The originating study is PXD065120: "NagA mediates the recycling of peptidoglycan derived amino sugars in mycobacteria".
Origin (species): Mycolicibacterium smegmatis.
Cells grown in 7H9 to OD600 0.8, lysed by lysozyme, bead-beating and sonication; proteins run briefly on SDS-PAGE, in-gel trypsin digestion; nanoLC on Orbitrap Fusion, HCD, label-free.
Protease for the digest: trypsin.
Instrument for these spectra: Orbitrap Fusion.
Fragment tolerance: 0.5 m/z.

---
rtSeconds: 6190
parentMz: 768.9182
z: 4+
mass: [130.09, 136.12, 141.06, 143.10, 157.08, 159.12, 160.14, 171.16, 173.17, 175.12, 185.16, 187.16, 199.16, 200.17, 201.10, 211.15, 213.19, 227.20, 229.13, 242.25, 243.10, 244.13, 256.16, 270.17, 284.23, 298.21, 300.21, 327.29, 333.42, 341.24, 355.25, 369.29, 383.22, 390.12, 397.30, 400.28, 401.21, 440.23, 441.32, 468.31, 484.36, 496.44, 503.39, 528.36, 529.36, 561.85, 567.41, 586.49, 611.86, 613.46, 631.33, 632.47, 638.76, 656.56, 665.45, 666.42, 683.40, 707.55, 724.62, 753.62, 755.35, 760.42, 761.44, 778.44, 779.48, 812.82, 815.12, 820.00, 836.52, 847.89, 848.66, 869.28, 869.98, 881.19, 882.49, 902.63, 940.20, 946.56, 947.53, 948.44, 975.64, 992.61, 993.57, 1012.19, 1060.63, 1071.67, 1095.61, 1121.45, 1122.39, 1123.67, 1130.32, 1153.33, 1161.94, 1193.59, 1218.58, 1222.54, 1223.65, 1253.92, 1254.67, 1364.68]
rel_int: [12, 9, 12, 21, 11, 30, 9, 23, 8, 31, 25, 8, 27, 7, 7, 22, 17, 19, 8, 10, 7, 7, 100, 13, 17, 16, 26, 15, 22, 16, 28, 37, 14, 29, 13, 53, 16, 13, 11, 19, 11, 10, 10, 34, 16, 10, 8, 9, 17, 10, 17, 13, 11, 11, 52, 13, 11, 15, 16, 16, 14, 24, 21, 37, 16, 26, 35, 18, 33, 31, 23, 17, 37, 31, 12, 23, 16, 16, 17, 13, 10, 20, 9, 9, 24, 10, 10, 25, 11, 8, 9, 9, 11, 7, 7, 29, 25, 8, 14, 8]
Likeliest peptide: AALLVVALSERPDLLM[Oxidation]AATEDVLHQPQR [0.99]
Modifications: oxidation on M16; Elemental formula: C134H226N38O42S; Calculated mass: 3071.6438 Da; Share of listed intensity explained: 42%; Backbone bonds with an ion: 16 of 27; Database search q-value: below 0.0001; Protein match: Homoserine kinase (thrB, A0R219); Protein's organism: Mycolicibacterium smegmatis; Observed mass: 3071.644 Da
Interpreted peaks:
mz,ion
256.16,b3
400.28,y3
665.45,y5
369.29,b4
778.44,y6
528.36,y4
836.52,y22+++
175.12,y1
1222.54,y10
812.82,y14++ or y21+++
1223.65,y10 isotope
1121.45,y9
760.42,y6-H2O
333.42,y5++
143.10,b2
992.61,y8
468.31,b5
611.86,y10++
401.21,y3 isotope
341.24,a4
779.48,y6 isotope
383.22,y3-NH3
666.42,y5 isotope
157.08,y1-H2O
1122.39,y9 isotope
975.64,y17++
993.57,y8 isotope
1253.92,y22++
567.41,b6
1123.67,b11
1364.68,y12
1218.58,y21++